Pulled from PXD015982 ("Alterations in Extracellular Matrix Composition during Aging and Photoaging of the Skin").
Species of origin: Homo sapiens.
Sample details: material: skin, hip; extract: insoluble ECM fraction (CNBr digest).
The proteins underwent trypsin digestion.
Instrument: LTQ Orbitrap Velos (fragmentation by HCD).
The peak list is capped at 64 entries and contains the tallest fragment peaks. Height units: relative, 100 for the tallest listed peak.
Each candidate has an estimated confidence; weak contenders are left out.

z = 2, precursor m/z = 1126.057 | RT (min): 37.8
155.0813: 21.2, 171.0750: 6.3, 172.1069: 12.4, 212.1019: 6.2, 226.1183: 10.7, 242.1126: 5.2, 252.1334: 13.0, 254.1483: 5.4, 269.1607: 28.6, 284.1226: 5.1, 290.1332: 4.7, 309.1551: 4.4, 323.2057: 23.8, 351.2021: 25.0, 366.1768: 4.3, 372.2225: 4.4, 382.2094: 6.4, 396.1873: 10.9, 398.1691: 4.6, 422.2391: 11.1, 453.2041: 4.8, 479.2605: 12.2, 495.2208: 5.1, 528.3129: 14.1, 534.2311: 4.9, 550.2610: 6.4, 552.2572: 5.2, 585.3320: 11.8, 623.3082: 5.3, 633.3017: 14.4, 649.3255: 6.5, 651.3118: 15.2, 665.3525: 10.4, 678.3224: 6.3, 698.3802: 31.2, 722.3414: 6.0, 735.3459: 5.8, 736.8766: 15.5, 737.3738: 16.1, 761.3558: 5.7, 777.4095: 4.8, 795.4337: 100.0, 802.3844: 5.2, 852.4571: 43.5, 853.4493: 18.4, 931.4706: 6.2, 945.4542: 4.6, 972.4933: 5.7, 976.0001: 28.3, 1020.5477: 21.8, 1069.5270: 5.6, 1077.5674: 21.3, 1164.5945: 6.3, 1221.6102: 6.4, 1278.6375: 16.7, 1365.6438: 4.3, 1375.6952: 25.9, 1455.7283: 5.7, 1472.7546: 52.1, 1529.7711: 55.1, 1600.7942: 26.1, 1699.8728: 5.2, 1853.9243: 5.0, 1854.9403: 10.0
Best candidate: GEGGPPGVAGPPGGSGPAGPP(ox)GPQGVK
Conf.: 0.90
Molecular formula: C97H151N29O33
Theoretical neutral mass: 2250.1029 Da
Explained intensity: 80%
Species: Homo sapiens
Neutral mass: 2250.099 Da
Order not shown by the fragments: G1-G4, P17-A18, P23-K27
Peaks accounted for: 155.0813 [int(GP)], 171.0750 [int(P(ox)G)], 212.1019 [int(GGP)], 226.1183 [int(PQ)], 242.1126 [int(SGP)], 252.1334 [int(GPP)], 254.1483 [int(PGV)], 309.1551 [int(GGPP)], 351.2021 [int(PPGV)], 382.2094 [int(PQGV)], 396.1873 [int(P(ox)GPQ)], 398.1691 [b5], 422.2391 [int(PPGVA)], 479.2605 [int(PPGVAG)], 495.2208 [b6], 528.3129 [y5], 534.2311 [b7-H2O], 550.2610 [int(PP(ox)GPQG)], 585.3320 [y6], 633.3017 [b8-H2O], 651.3118 [b8], 698.3802 [y7], 722.3414 [b9], 736.8766 [y17²⁺], 737.3738 [y17²⁺ iso1], 761.3558 [b10-H2O], 795.4337 [y8], 852.4571 [y9], 976.0001 [y23²⁺], 1020.5477 [y11], 1077.5674 [y12], 1164.5945 [y13], 1221.6102 [y14], 1278.6375 [y15], 1375.6952 [y16], 1455.7283 [y17-NH3], 1472.7546 [y17], 1529.7711 [y18], 1600.7942 [y19], 1699.8728 [y20], 1853.9243 [y22], 1854.9403 [y22 iso1]